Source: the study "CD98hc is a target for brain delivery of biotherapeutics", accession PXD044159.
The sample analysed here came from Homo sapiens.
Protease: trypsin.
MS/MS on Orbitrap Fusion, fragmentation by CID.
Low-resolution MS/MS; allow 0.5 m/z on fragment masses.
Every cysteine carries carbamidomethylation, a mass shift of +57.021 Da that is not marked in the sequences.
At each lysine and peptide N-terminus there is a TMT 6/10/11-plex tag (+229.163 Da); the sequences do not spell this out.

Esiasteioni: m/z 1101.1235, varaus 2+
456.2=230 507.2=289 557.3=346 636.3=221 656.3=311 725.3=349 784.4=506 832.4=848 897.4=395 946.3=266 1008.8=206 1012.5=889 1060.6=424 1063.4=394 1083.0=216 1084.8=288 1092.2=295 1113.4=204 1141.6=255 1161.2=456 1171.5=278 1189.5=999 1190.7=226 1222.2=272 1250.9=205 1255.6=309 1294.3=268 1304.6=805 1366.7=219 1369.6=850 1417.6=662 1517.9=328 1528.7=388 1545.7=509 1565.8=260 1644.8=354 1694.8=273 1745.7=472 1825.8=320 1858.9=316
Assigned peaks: 507.2: y2, 636.3: y3, 832.4: y5, 946.3: y6, 1060.6: y7, 1189.5: y8, 1304.6: y9, 1417.6: y10, 1545.7: y11, 1644.8: y12, 1745.7: y13, 1858.9: y14, 456.2: b2, 557.3: b3, 656.3: b4, 784.4: b5, 897.4: b6, 1012.5: b7, 1141.6: b8, 1255.6: b9, 1369.6: b10, 1565.8: b12, 1694.8: b13, 1825.8: b14, 1171.5: y8-H2O, 1528.7: y11-NH3, 1092.2: precursor-H2O 2+, 1190.7: y8 isotope
Proposed peptides:
1. IITVQLDENNPVEMK	90%
Modifications: only the fixed ones; Calculated mass: 2200.2179 Da; Error: +6.6 ppm; Cleavages seen: 13 of 14; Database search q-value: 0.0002; Protein's organism: Homo sapiens; Order not fixed by the main ion series: P11-V12